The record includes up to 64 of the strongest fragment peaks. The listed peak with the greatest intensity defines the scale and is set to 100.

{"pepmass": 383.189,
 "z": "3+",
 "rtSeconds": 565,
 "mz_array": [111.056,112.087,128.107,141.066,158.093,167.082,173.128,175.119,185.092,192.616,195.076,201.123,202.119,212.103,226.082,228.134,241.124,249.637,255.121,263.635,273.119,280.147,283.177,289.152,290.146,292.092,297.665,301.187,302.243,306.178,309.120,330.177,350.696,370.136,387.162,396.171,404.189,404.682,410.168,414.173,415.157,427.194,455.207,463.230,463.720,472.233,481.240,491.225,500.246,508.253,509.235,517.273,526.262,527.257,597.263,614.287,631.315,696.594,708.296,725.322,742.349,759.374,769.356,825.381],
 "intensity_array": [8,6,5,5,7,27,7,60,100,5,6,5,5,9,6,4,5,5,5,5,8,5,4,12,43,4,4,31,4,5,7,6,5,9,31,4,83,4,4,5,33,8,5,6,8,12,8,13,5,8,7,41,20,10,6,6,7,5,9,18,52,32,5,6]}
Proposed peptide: (me2)-QTMQNLNDR
Est. probability: 0.90
Elemental formula: C45H78N16O17S
Cleavages seen: 6 of 8
Observed mass: 1146.545 Da
Residues whose order the peaks leave open: Q1-M3
Interpreted peaks: [(175.119, "y1"), (290.146, "y2"), (404.189, "y3"), (517.273, "y4"), (631.315, "y5"), (759.374, "y6"), (158.093, "y1-NH3"), (273.119, "y2-NH3"), (387.162, "y3-NH3"), (500.246, "y4-NH3"), (614.287, "y5-NH3"), (742.349, "y6-NH3"), (228.134, "int(NL)"), (112.087, "imm. R-NH3")]

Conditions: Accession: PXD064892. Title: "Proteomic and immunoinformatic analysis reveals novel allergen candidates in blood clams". Digestion enzyme: trypsin. Tandem mass spectra were obtained on Orbitrap Exploris 240.